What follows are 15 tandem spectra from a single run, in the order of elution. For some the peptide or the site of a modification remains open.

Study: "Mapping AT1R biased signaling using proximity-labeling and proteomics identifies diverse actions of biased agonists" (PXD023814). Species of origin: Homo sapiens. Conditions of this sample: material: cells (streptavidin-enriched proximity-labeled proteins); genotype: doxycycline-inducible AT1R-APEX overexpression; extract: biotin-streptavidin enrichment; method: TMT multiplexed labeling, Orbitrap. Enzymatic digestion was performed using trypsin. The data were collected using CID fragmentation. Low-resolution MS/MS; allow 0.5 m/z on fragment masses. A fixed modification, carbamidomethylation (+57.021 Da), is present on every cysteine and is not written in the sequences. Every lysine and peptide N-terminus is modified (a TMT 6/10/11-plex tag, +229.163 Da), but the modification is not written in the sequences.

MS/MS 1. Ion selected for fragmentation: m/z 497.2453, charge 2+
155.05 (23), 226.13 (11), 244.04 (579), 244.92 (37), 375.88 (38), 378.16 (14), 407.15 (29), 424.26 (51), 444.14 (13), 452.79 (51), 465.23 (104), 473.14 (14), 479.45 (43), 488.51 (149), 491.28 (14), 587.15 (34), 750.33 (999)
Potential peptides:
#1 DQNYPGA | high
Peak labels: {"y3-H2O": 226.13, "y3": 244.04, "y4": 407.15, "b2": 473.14, "p-H2O^2": 488.51, "b3": 587.15, "b4": 750.33}

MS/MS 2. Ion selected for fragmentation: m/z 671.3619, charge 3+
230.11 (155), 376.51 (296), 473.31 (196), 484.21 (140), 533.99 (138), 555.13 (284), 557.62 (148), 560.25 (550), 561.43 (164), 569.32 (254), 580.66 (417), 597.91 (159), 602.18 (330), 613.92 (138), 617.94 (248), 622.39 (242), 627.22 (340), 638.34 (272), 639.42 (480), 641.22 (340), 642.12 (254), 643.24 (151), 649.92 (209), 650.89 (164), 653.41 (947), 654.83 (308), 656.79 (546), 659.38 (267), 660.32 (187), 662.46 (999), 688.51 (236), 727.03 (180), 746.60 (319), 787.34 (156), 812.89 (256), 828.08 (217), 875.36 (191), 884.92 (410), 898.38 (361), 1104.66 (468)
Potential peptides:
#1 AAPAESAAPAAGEEPSK | fairly high
Peak labels: {"b10^2": 533.99, "y9^2": 557.62, "y3": 560.25, "y3 M+1": 561.43, "b11^2": 569.32, "b12^2": 597.91, "b13-H2O^2": 653.41, "b13^2": 662.46, "b14^2": 727.03, "y6": 875.36, "b8": 898.38}

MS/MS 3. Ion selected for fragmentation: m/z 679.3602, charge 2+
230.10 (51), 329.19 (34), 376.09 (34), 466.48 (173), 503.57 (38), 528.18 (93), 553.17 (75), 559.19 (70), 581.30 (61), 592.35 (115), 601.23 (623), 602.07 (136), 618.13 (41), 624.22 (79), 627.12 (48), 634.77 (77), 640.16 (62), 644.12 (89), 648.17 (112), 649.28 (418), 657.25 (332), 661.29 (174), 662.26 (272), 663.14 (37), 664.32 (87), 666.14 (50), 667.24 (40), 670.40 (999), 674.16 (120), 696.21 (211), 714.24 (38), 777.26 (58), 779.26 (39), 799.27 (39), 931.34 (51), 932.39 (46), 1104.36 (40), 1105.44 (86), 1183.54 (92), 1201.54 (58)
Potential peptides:
#1 VTEDTSSVLR and a sodium ion in place of a proton (+21.982 Da), position not fixed by the fragments | low
Peak labels: {"b1": 329.19, "a3": 553.17, "b3": 581.30, "y6": 662.26, "y6 M+1": 663.14, "p-H2O^2": 670.40, "b4": 696.21, "y7": 777.26, "b5-H2O": 779.26, "b9": 1183.54}

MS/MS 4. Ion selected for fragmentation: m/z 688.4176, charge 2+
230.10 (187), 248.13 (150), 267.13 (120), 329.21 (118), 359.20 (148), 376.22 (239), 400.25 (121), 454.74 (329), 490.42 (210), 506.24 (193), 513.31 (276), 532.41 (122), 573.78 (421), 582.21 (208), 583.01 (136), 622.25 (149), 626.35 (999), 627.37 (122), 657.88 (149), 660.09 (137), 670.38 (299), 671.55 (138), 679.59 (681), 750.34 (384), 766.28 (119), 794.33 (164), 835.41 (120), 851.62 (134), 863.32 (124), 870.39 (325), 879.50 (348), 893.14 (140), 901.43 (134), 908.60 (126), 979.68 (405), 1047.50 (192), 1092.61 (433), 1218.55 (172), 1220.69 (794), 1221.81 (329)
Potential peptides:
#1 VALLPAGGALQH | high
Peak labels: {"y2-NH3": 267.13, "b1": 329.21, "b2": 400.25, "b3": 513.31, "y6": 582.21, "b4": 626.35, "b4 M+1": 627.37, "p-H2O^2": 679.59, "y8": 750.34, "b6": 794.33, "b7": 851.62, "y9": 863.32, "b8": 908.60, "b9": 979.68, "y11": 1047.50, "b10": 1092.61, "b11": 1220.69, "b11 M+1": 1221.81}

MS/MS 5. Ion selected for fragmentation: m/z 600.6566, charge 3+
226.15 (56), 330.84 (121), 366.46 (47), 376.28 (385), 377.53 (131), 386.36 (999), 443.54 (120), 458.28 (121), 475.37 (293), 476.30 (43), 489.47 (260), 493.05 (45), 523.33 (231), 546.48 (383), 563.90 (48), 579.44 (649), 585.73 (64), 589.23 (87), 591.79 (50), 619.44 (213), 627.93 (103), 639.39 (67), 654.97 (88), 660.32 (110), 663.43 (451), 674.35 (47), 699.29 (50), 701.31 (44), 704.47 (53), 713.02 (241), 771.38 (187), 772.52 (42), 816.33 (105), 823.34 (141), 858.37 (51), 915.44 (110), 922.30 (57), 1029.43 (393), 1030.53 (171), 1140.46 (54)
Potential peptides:
#1 AM[+15.9949]YPDVFAHFK | high
Peak labels: {"y3^2": 330.84, "y4^2": 366.46, "y1": 376.28, "y6^2": 489.47, "y2": 523.33, "y7^2": 546.48, "b9^2": 639.39, "y3": 660.32, "b10^2": 713.02, "b5": 823.34, "b6": 922.30, "b8": 1140.46}

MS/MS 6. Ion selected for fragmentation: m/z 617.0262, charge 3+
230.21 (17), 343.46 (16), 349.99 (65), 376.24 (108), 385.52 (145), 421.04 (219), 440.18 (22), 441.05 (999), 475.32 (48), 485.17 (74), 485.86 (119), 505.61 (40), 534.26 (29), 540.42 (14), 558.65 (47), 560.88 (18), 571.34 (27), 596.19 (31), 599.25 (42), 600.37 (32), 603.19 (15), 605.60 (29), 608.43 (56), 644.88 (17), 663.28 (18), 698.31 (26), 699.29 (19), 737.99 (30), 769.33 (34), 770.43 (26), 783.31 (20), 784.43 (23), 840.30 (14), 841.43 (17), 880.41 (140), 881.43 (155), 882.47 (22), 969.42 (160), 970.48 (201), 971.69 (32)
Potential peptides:
#1 ALAAAAAAEPPFYK | high
Peak labels: {"y1": 376.24, "b7^2": 385.52, "b8^2": 421.04, "y5^2": 441.05, "a5": 599.25, "b6": 698.31, "b7": 769.33, "y4": 783.31, "b8": 840.30, "y5": 880.41, "b9": 969.42}

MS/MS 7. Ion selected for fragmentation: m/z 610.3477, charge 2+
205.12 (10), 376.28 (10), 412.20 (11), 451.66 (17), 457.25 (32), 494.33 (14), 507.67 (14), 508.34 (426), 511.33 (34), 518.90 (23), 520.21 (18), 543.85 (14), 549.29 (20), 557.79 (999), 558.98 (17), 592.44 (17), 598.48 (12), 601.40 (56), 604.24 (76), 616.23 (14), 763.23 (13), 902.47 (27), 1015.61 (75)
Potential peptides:
#1 NIFPSNLVS | fairly high
Peak labels: {"b2": 457.25, "p-H2O^2": 601.40, "b3": 604.24, "b6": 902.47, "b7": 1015.61}

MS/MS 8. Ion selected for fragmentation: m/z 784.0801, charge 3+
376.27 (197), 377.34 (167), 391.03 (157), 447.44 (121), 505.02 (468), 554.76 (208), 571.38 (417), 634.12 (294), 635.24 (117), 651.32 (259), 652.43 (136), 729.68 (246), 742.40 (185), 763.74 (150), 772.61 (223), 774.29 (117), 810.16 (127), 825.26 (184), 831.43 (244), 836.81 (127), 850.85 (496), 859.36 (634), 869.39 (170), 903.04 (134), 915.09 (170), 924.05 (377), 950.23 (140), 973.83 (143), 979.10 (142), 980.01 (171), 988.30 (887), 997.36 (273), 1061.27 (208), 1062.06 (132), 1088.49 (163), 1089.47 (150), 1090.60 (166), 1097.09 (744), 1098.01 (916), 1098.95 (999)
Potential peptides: unassigned

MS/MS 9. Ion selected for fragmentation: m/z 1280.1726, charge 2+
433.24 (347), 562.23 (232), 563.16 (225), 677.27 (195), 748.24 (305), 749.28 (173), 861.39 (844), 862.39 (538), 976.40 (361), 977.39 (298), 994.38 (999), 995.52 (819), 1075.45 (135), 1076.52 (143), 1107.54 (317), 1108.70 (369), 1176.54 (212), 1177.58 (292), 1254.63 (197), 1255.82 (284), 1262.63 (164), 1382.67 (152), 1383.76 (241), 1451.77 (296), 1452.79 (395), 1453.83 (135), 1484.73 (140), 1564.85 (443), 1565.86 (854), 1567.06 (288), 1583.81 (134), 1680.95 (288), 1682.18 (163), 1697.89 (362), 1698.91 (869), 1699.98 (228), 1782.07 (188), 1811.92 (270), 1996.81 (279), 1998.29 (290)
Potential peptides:
#1 YGINTTDIFQ[+0.9840]TVDLWEGK | medium
#2 YGIN[+0.9840]TTDIFQTVDLWEGK | very low
These differ only in where the modification sits.
Peak labels (best match): {"y2": 433.24, "y3": 562.23, "b4": 677.27, "y4": 748.24, "y4 M+1": 749.28, "y5": 861.39, "y5 M+1": 862.39, "y6": 976.40, "b7": 994.38, "y7": 1075.45, "b8": 1107.54, "y8": 1176.54, "b9": 1254.63, "b10": 1383.76, "y10": 1452.79, "y10 M+1": 1453.83, "b11": 1484.73, "y11": 1565.86, "b12": 1583.81, "y12": 1680.95, "b13": 1698.91, "b13 M+1": 1699.98, "y13": 1782.07, "b14": 1811.92, "y15": 1996.81}

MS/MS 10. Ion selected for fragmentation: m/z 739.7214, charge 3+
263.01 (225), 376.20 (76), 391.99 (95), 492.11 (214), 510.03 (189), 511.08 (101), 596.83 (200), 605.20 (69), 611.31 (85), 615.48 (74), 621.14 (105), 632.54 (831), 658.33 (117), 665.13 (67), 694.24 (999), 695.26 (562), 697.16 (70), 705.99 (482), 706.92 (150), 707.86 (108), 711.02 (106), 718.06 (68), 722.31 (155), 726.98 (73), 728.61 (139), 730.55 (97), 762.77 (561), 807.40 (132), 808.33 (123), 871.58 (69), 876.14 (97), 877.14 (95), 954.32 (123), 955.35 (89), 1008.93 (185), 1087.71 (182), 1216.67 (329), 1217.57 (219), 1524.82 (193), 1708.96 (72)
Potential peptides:
#1 LWESMSTQAFLPSPPLPS | fairly high
Peak labels: {"y5-H2O": 492.11, "y5": 510.03, "b8^2 or y6": 596.83, "b9^2": 632.54, "b3": 658.33, "y7": 694.24, "y7 M+1": 695.26, "b10^2": 705.99, "b11^2": 762.77, "y8": 807.40, "b5": 876.14, "y9": 954.32, "y9 M+1": 955.35}

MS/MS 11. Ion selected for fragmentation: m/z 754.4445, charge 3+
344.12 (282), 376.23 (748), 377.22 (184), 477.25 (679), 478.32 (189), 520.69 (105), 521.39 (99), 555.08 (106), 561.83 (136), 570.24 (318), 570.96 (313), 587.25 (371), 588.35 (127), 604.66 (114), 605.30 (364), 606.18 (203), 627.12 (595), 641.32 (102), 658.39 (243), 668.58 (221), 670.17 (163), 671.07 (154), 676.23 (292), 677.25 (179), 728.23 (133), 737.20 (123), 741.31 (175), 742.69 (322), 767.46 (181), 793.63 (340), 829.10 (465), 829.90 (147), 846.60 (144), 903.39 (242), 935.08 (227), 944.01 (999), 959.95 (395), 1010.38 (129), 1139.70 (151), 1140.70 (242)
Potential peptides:
#1 VLLIVTDGVISDMAQTK | high
Peak labels: {"y1": 376.23, "y1 M+1": 377.22, "y2": 477.25, "y2 M+1": 478.32, "b8^2": 520.69, "b9^2": 570.24, "y3": 605.30, "b10^2": 627.12, "y4-H2O": 658.39, "y4": 676.23, "b12^2": 728.23, "b5": 767.46, "b13^2": 793.63, "b14^2": 829.10, "b16^2": 944.01, "b9": 1139.70}

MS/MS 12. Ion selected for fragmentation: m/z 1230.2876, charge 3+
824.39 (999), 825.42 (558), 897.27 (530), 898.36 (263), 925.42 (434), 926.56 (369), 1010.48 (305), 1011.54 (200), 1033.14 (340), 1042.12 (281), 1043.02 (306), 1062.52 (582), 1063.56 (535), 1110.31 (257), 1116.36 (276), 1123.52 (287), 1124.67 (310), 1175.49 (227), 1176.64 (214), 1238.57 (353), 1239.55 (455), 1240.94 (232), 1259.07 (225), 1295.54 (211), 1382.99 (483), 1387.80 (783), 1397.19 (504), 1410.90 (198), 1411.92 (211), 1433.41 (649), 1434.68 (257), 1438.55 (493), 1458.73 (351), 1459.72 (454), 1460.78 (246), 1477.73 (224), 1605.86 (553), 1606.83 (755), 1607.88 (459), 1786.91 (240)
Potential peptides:
#1 LYEFDLIDGYFPTVN[+0.9840]YTTMIHTPENPVIR | low
#2 LYEFDLIDGYFPTVNYTTMIHTPEN[+0.9840]PVIR | very low
These differ only in where the modification sits.
Peak labels (best match): {"y7": 824.39, "y7 M+1": 825.42, "b5": 897.27, "b5 M+1": 898.36, "y8": 925.42, "b6": 1010.48, "b6 M+1": 1011.54, "y18^2": 1043.02, "y9": 1062.52, "y28^3 or y19^2": 1116.36, "b7": 1123.52, "y10": 1175.49, "b8": 1238.57, "b9": 1295.54, "b21^2": 1382.99, "y24^2": 1397.19, "b22^2": 1433.41, "b10": 1458.73, "b11": 1605.86, "y15": 1786.91}

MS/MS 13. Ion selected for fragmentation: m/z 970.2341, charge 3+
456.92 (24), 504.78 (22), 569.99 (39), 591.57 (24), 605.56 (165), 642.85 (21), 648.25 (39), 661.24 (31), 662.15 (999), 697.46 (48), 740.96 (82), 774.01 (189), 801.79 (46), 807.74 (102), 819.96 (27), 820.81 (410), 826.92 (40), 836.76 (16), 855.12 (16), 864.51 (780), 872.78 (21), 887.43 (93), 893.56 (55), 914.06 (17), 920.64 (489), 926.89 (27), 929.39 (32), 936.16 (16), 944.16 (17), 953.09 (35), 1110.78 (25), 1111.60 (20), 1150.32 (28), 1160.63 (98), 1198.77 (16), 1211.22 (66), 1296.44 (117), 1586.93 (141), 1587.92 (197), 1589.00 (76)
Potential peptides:
#1 KVPEPEAIPPNILSYLVTGISVN | medium
Peak labels: {"b4^2": 456.92, "b6^2": 569.99, "b7^2": 605.56, "b8^2": 662.15, "b12^2": 872.78, "b13^2": 929.39, "b17^2": 1160.63, "y15": 1586.93}

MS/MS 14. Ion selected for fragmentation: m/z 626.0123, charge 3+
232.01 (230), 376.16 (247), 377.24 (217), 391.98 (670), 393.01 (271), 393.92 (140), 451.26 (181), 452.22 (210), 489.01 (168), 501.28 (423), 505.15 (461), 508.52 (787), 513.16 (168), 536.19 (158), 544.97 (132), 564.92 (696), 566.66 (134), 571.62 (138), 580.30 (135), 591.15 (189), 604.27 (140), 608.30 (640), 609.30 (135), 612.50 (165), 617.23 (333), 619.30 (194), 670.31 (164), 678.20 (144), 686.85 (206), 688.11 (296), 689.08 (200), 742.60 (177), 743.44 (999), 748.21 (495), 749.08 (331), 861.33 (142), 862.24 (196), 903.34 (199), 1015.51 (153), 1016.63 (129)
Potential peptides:
#1 N[+0.9840]LLVTMLIDQLCGR | high
Peak labels: {"y2": 232.01, "y3": 391.98, "y4": 505.15, "b7^2": 508.52, "b8^2": 564.92, "y10^2": 604.27, "b4": 670.31, "b10^2": 686.85, "y6": 748.21, "y7": 861.33, "b7": 1015.51}

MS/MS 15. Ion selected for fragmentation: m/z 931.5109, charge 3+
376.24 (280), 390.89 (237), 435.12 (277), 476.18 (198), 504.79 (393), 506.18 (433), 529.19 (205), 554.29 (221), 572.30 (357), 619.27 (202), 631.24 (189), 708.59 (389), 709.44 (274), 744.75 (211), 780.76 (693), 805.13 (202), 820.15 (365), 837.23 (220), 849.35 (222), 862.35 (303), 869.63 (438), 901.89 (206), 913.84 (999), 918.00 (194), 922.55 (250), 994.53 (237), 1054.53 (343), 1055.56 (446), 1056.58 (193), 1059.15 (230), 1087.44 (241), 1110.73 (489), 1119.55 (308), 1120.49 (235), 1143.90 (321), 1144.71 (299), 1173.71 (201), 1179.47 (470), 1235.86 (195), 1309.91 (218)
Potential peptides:
#1 VNTFSALAN[+0.9840]IDLALEQGDALALFR | very low
#2 VNTFSALANIDLALEQGDALALFR selected as M+1 | very low
#3 VNTFSALANIDLALEQ[+0.9840]GDALALFR | very low
#4 VN[+0.9840]TFSALANIDLALEQGDALALFR | very low
Peak labels (best match): {"y3": 435.12, "y4": 506.18, "y5": 619.27, "b10^2": 631.24, "y13^2": 708.59, "b13^2": 780.76, "y7": 805.13, "b14^2": 837.23, "b6": 849.35, "y8": 862.35, "b15^2": 901.89, "b17^2": 994.53, "b19^2": 1087.44, "y10": 1119.55, "y10 M+1": 1120.49, "b20^2": 1143.90, "b21^2": 1179.47, "b22^2": 1235.86, "b23^2": 1309.91}